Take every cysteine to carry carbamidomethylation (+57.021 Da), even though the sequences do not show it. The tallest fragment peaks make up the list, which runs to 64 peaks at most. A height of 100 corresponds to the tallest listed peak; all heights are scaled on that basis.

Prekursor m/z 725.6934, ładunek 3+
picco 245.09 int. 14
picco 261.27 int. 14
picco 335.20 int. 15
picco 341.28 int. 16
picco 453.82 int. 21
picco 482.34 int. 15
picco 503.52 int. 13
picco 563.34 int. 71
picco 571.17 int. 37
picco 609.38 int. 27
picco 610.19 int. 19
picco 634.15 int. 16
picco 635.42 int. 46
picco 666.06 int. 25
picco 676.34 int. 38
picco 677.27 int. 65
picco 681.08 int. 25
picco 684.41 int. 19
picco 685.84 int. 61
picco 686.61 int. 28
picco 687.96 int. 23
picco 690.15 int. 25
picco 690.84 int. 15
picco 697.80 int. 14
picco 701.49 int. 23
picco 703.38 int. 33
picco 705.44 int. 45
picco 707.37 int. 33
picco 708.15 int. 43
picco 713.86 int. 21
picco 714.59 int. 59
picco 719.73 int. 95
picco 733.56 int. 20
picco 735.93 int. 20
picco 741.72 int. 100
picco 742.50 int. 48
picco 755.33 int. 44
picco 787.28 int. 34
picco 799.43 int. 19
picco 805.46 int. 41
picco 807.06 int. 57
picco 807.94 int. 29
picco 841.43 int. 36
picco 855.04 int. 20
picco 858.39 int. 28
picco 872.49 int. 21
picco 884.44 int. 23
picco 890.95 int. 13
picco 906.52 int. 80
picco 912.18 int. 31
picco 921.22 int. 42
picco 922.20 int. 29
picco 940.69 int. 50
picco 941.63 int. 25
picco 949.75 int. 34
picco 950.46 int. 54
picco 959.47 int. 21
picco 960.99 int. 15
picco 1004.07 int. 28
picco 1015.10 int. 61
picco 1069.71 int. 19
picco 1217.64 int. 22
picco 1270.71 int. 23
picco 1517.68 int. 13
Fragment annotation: [(719.73, "precursor-18(3+)"), (906.52, "y8"), (563.34, "y5"), (1015.10, "b19(2+)"), (685.84, "b13(2+)"), (807.06, "b15(2+)"), (940.69, "b18-18(2+) or b9"), (635.42, "b12(2+)"), (921.22, "b17(2+)"), (805.46, "y7"), (676.34, "y6"), (841.43, "b8"), (949.75, "b18(2+)"), (703.38, "y13(2+)"), (912.18, "b17-18(2+)"), (609.38, "y11-18(2+)"), (1217.64, "y11-18"), (959.47, "y9-18"), (453.82, "y8(2+)"), (1069.71, "b10"), (482.34, "b5"), (335.20, "y3"), (261.27, "y2-17")]
Candidate: PGILTQCAVEEATELDLGMK [near certain]
PTMs: only the fixed ones
Molecular formula: C92H155N23O33S2
Mass error: -0.7 ppm
Explained intensity: 44%
Taxon: Eubacterium limosum
Residues whose order the peaks leave open: P1-T5, Q6-C7, V9-E10, E11-A12, D16-L17

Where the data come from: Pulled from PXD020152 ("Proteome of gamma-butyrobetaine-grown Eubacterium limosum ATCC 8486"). In terms of species, the sample is from Eubacterium limosum. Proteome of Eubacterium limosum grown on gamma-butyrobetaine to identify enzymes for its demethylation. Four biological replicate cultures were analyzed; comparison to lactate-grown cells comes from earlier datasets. Sample conditions: strain: ATCC 8486; genome: CP019962.1; material: cells; treatment: gamma-butyrobetaine as growth substrate; dose: 50 mM; medium: defined anaerobic low salt medium. The sample was digested using trypsin. Acquired on Orbitrap Fusion. Fragment masses are of low resolution, good to about 0.5 m/z.